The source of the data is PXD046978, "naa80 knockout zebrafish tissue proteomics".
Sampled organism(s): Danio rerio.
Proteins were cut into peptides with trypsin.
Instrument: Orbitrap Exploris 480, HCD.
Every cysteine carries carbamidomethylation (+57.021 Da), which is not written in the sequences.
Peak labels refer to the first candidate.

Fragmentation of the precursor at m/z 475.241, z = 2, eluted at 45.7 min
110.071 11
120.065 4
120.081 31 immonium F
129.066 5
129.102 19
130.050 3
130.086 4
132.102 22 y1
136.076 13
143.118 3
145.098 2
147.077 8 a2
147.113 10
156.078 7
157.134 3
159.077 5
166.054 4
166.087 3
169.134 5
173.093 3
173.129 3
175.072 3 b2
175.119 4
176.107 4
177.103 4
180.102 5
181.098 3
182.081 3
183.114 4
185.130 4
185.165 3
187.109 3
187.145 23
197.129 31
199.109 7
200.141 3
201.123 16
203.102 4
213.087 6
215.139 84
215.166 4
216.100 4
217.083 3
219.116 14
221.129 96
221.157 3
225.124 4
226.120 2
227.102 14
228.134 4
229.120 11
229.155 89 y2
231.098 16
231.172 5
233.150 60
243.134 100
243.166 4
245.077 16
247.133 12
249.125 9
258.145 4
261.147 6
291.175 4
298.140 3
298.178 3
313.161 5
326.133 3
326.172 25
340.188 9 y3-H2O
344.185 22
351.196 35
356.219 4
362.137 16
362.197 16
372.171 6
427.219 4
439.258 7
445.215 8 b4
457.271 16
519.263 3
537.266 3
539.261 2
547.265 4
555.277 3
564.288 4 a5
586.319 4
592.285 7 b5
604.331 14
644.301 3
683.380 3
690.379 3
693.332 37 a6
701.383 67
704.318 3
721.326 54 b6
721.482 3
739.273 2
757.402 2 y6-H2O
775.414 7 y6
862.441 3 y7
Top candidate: SSNRFEPL [99%]
Modifications: none
Chemical formula: C41H64N12O14
Matched intensity: 22%
Protein: Glycerol-3-phosphate dehydrogenase [NAD(+)] (gpd1c, Q7T3H5)
Observed mass: 948.467 Da
Cleavage: one end was not made by the enzyme
Order taken from the database: N3-R4